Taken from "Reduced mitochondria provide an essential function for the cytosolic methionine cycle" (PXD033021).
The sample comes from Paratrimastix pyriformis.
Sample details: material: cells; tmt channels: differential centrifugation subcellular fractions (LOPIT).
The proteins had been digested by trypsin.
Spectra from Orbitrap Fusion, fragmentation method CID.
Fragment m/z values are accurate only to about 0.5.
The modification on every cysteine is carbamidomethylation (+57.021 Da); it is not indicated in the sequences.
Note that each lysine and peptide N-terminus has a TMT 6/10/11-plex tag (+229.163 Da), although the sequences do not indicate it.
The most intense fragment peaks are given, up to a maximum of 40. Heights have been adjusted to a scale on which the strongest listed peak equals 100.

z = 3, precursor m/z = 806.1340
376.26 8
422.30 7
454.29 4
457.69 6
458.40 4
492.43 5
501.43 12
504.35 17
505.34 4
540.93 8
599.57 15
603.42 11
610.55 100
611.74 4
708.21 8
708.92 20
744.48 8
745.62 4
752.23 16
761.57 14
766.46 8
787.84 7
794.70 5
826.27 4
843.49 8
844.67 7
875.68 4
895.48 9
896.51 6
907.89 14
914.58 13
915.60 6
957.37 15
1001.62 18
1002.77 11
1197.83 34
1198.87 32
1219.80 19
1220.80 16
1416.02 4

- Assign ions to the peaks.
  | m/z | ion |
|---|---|
| 376.26 | y(1)+ |
| 504.35 | y(2)+ |
| 603.42 | y(3)+ |
| 766.46 | y(4)+ |
| 895.48 | y(5)+ |
| 1219.80 | y(8)+ |
| 610.55 | y(8)++ |
| 752.23 | y(11)++ |
| 744.48 | b(6)+ |
| 843.49 | b(7)+ |
| 422.30 | b(7)++ |
| 914.58 | b(8)+ |
| 1001.62 | b(9)+ |
| 501.43 | b(9)++ |
| 1197.83 | b(11)+ |
| 599.57 | b(11)++ |
| 761.57 | b(14)++ |
| 826.27 | b(15)++ |
| 907.89 | b(16)++ |
| 957.37 | b(17)++ |
| 492.43 | b(9)-H2O++ |
| 540.93 | b(10)-H2O++ |
| 505.34 | y(2)+ 13C |
| 745.62 | b(6)+ 13C |
| 915.60 | b(8)+ 13C |
| 1002.77 | b(9)+ 13C |
| 1198.87 | b(11)+ 13C |
| 1220.80 | y(8)+ 13C |

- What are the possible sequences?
  SLGGSLVASPVPQVEYVQK
How sure: 0.99

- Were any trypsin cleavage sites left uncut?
  None present.

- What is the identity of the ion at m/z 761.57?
  The ion at m/z 761.57 is b(14)++, corresponding to the first 14 residues (SLGGSLVASPVPQV), charge 2+.

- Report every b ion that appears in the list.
  b6, b7, b8, b9, b11, b14, b15, b16 and b17.